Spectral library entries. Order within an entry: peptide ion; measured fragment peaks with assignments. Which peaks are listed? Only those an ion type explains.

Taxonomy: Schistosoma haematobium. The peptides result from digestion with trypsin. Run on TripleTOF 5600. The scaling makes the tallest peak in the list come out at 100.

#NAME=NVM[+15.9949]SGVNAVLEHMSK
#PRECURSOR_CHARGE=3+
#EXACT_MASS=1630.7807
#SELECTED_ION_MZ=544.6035
- 110.072 (25) immonium H,
- 129.101 (15) y1-H2O,
- 186.123 (61) a2,
- 361.154 (18) b3,
- 502.249 (33) y4,
- 631.284 (32) y5,
- 734.350 (15) b14-H2O^2,
- 744.373 (82) y6,
- 843.449 (28) y7,
- 914.468 (17) y8,
- 1028.521 (28) y9,
- 1184.613 (15) y11,
- 1271.661 (44) y12,
- 1418.685 (100) y13
Confidence: firm

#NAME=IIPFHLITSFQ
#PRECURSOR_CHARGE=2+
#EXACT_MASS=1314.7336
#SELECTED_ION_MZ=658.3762
- 110.071 (17) immonium H,
- 120.080 (36) immonium F,
- 130.049 (26) y1-NH3,
- 147.075 (48) y1,
- 199.180 (60) a2,
- 215.138 (12) int IT,
- 227.175 (32) b2,
- 294.145 (37) y2,
- 382.189 (58) int PFH,
- 482.228 (16) y4,
- 495.273 (66) int IPFH,
- 580.367 (14) a5,
- 608.359 (60) b5,
- 709.409 (24) int PFHLIT,
- 721.444 (18) b6,
- 834.530 (18) b7,
- 1072.566 (11) y9-NH3,
- 1089.583 (100) y9,
- 1151.666 (13) b10-H2O
Confidence: firm

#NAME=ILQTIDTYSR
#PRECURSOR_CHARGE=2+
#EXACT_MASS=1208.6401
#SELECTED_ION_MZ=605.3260
- 86.096 (53) immonium L/I,
- 136.074 (14) immonium Y,
- 175.117 (18) y1,
- 199.182 (72) a2,
- 227.174 (40) b2,
- 242.150 (17) int LQ,
- 355.238 (12) b3,
- 425.218 (16) y3,
- 438.273 (15) b4-H2O,
- 456.282 (16) b4,
- 526.263 (69) y4,
- 641.292 (100) y5,
- 754.373 (41) y6,
- 837.407 (17) y7-H2O,
- 855.411 (64) y7,
- 965.469 (12) y8-H2O,
- 966.465 (47) y8-NH3,
- 983.490 (53) y8
Confidence: firm

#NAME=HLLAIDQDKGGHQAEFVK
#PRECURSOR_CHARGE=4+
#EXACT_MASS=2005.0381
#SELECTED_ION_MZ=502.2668
- 101.071 (2) immonium Q,
- 110.071 (8) immonium H,
- 120.080 (2) immonium F,
- 129.101 (3) y1-H2O,
- 130.086 (3) y1-NH3,
- 147.111 (3) y1,
- 223.155 (8) a2,
- 246.180 (2) y2,
- 251.150 (13) b2,
- 346.224 (6) b3-H2O,
- 364.234 (4) b3,
- 393.251 (2) y3,
- 435.273 (13) b4,
- 522.292 (2) y4,
- 548.356 (4) b5,
- 593.330 (6) y5,
- 663.386 (5) b6,
- 703.376 (2) y6-H2O,
- 704.368 (2) y6-NH3,
- 721.389 (4) y6,
- 972.491 (2) y9,
- 1100.580 (2) y10,
- 1215.627 (3) y11,
- 1285.672 (7) b12,
- 1325.676 (2) y12-H2O,
- 1326.654 (2) y12-NH3,
- 1343.682 (2) y12,
- 1413.730 (3) b13,
- 1458.708 (6) y13,
- 1571.790 (3) y14,
- 1613.814 (5) b15,
- 1642.820 (4) y15,
- 1755.910 (5) y16,
- 1760.874 (2) b16,
- 1868.990 (2) y17,
- 2006.056 (100) parent
Confidence: firm

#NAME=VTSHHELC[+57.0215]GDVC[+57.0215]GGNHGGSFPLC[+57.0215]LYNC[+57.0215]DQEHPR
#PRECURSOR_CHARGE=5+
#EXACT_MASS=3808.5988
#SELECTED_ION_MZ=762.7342
- 133.044 (8) immonium C(cam),
- 136.077 (5) immonium Y,
- 173.129 (5) a2,
- 201.124 (5) b2,
- 272.174 (26) y2,
- 409.233 (10) y3,
- 538.277 (4) y4,
- 562.277 (4) b5,
- 666.337 (12) y5,
- 691.321 (9) b6,
- 781.365 (9) y6,
- 804.405 (7) b7,
- 941.397 (16) y7,
- 964.438 (9) b8,
- 1037.421 (5) y8-H2O,
- 1054.947 (11) b20^2,
- 1055.442 (40) y8,
- 1136.488 (25) b10,
- 1218.506 (26) y9,
- 1235.557 (6) b11,
- 1331.588 (9) y10,
- 1491.624 (7) y11,
- 1701.759 (6) y13,
- 1943.801 (7) b19-H2O,
- 1961.820 (6) b19,
- 2049.901 (4) y17,
- 2090.868 (11) b20-H2O,
- 2319.016 (10) b22,
- 2575.086 (12) y22,
- 2846.208 (10) y25,
- 3006.230 (8) y26,
- 3609.520 (15) y31,
- 3710.569 (14) y32,
- 3809.653 (100) parent
Confidence: firm

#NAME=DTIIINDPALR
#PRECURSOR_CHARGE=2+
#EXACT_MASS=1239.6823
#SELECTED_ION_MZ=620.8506
- 169.097 (7) int PA,
- 175.118 (8) y1,
- 217.078 (12) b2,
- 312.155 (57) b3-H2O,
- 330.166 (42) b3,
- 439.273 (13) y4-NH3,
- 443.252 (21) b4,
- 456.295 (100) y4,
- 571.328 (8) y5,
- 685.364 (49) y6,
- 798.453 (92) y7,
- 911.542 (51) y8,
- 1024.627 (8) y9
Confidence: firm